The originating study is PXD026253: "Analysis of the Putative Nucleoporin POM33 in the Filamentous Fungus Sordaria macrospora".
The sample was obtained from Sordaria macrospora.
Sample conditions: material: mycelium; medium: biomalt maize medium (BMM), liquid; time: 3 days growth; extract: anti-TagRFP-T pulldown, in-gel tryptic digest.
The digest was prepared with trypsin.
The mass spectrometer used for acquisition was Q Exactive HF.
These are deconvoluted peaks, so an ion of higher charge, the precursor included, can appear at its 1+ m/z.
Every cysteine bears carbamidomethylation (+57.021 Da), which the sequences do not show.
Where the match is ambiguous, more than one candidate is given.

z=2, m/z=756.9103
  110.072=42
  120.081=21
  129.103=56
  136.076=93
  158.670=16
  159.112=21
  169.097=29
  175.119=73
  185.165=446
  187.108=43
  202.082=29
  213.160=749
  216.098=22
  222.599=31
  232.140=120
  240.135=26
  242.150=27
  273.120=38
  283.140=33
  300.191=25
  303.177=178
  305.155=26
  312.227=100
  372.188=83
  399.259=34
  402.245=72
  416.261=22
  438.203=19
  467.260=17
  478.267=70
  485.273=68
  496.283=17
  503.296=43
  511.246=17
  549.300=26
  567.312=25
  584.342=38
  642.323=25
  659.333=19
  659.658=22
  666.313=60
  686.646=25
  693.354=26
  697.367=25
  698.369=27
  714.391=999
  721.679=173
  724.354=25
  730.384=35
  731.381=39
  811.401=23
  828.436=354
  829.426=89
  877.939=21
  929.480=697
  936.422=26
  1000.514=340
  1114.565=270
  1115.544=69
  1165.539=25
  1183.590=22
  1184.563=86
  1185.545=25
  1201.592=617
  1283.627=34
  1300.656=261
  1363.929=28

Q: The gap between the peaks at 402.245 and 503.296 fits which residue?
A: Difference 101.051, in line with threonine (T) (residue mass 101.048).

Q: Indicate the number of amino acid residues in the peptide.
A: Number of residues: 15.

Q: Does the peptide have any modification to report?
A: Nope.

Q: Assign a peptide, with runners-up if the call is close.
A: VLVSNATNPNTVAGR
Confidence: 0.99

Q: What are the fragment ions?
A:
m/z 159.112: VS-28 internal
m/z 169.097: VS-18 internal
m/z 175.119: y1
m/z 185.165: a2
m/z 187.108: VS internal
m/z 202.082: SN internal
m/z 213.160: b2
m/z 216.098: TN internal
m/z 232.140: y2
m/z 273.120: SNA internal
m/z 300.191: LVS internal
m/z 303.177: y3
m/z 312.227: b3
m/z 372.188: VSNA internal
m/z 399.259: b4
m/z 402.245: y4
m/z 496.283: b5-17
m/z 503.296: y5
m/z 567.312: b6-17
m/z 584.342: b6
m/z 642.323: y13-17(2+)
m/z 697.367: y7-17
m/z 698.369: y14-18(2+)
m/z 714.391: y7
m/z 811.401: y8-17
m/z 828.436: y8
m/z 929.480: y9
m/z 1000.514: y10
m/z 1114.565: y11
m/z 1183.590: y12-18
m/z 1184.563: y12-17
m/z 1201.592: y12
m/z 1283.627: y13-17
m/z 1300.656: y13

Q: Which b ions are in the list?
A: b2, b3, b4 and b6.